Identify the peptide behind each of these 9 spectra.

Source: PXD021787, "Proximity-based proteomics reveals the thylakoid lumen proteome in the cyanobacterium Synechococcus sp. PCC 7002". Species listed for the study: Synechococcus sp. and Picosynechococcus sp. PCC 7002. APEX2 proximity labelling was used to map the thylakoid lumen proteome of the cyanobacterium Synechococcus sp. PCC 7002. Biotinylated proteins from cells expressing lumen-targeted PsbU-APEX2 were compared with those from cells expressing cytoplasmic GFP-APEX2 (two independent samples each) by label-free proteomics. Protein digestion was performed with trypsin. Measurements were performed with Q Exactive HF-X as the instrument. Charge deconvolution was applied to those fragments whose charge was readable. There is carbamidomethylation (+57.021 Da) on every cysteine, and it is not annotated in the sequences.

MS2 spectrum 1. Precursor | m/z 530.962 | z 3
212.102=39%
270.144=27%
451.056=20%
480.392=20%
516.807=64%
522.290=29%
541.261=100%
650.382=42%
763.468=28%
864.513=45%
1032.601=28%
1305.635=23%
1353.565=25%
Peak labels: 522.29: y4, 650.38: y5, 763.47: y6, 864.51: y7, 1032.60: y9, 516.81: y9++, 212.10: b2-H2O, 541.26: b5-H2O, 270.14: int. PAT
Possible identities:
#1 QTLTDPATIKDFLK | 0.90

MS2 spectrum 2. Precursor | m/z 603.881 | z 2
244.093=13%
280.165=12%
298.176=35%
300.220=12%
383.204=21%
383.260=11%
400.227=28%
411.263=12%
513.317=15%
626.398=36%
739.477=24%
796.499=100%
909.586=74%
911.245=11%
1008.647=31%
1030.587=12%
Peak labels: 400.23: y4, 513.32: y5, 626.40: y6, 739.48: y7, 796.50: y8, 909.59: y9, 1008.65: y10, 298.18: b3, 411.26: b4, 383.20: y4-NH3, 280.17: b3-H2O
Possible identities:
#1 TPVLGLILPGAR | 0.99

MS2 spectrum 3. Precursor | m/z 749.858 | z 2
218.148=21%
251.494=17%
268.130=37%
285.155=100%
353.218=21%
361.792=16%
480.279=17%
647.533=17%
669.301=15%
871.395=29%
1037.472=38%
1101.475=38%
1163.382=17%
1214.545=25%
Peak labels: 218.15: y2, 480.28: y4, 871.40: y7, 1101.48: y9, 1214.55: y10, 285.16: b3, 1037.47: y9-CH4SO, 268.13: b3-NH3
Possible identities:
#1 QGVITEEM[+15.9949]DYVAK | 0.90

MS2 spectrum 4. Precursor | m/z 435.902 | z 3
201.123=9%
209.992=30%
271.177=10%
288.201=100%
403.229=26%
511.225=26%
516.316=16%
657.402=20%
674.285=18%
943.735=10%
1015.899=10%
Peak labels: 288.20: y2, 403.23: y3, 516.32: y4, 271.18: y2-NH3, 511.23: b5-NH3, 674.29: b6-NH3
Possible identities:
#1 QGADRYVLDLR | 0.90

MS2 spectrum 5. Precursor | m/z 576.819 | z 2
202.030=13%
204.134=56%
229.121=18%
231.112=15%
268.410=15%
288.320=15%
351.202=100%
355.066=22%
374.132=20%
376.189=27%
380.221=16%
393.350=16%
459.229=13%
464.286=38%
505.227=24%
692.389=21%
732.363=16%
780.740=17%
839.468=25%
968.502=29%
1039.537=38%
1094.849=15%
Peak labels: 204.13: y2, 351.20: y3, 464.29: y4, 692.39: y6, 839.47: y7, 968.50: y8, 1039.54: y9, 376.19: int. FDI, 505.23: int. EFDI
Possible identities:
#1 IAEFDIIFGK | 0.99

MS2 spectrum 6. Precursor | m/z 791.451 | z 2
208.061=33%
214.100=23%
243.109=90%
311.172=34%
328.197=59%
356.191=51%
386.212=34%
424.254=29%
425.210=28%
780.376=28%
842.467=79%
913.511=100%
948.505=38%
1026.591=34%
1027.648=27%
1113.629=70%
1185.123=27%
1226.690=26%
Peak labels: 842.47: y8, 913.51: y9, 1026.59: y10, 1113.63: y11, 1226.69: y12, 243.11: b3, 356.19: b4, 328.20: a4
Possible identities:
#1 AGNLLSIAPSNIVGQK | 0.90

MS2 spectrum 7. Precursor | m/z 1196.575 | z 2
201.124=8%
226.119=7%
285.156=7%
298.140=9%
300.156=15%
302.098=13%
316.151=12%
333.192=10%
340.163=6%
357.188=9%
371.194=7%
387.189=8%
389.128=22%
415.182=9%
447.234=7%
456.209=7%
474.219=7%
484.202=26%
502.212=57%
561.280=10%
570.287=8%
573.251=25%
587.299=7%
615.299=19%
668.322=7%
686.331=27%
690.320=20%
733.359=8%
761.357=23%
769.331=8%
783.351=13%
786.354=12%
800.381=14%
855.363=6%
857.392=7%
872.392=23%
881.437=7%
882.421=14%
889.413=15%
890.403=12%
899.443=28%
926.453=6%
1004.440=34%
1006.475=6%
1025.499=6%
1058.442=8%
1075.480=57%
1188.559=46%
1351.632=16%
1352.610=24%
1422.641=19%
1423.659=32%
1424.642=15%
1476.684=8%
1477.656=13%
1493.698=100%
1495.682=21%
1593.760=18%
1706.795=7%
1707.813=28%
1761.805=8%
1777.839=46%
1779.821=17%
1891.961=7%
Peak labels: 333.19: y2, 447.23: y3, 561.28: y4, 690.32: y5, 761.36: y6, 889.41: y7, 1004.44: y8, 1075.48: y9, 1188.56: y10, 1351.63: y11, 1422.64: y12, 1493.70: y13, 1706.80: y15, 1777.84: y16, 201.12: b2, 316.15: b3, 387.19: b4, 502.21: b5, 615.30: b6, 686.33: b7, 800.38: b8, 899.44: b9, 872.39: y7-NH3, 1058.44: y9-NH3, 1476.68: y13-NH3, 298.14: b3-H2O, 484.20: b5-H2O, 668.32: b7-H2O, 783.35: b8-NH3, 881.44: b9-H2O, 882.42: b9-NH3, 474.22: a5, 587.30: a6, 285.16: int. ANV, 300.16: int. ADI, 302.10: int. DAD, 357.19: int. NNK, 371.19: int. ADIA, 389.13: int. SDAD, 415.18: int. DADI
Possible identities:
#1 LSDADIANVAAYIADQAENNKW | 0.99

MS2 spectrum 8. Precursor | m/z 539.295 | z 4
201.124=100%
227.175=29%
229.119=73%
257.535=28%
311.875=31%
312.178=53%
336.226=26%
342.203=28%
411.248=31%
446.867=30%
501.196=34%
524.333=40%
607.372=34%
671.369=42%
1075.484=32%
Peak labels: 312.18: y2, 411.25: y3, 524.33: y4, 671.37: y5, 229.12: b2, 342.20: b3, 607.37: y5-CH4SO, 201.12: a2, 227.18: int. IL
Possible identities:
#1 LDILVNKDSVDSLAM[+15.9949]IVHR | 0.90

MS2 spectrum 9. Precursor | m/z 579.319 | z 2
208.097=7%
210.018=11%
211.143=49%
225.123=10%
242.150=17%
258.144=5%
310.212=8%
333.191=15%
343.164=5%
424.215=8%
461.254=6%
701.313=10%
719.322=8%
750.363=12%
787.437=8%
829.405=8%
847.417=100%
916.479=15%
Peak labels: 333.19: y2, 461.25: y3, 787.44: y6, 916.48: y7, 242.15: b2, 225.12: b2-NH3
Possible identities:
#1 LQEVNLQWK | 0.99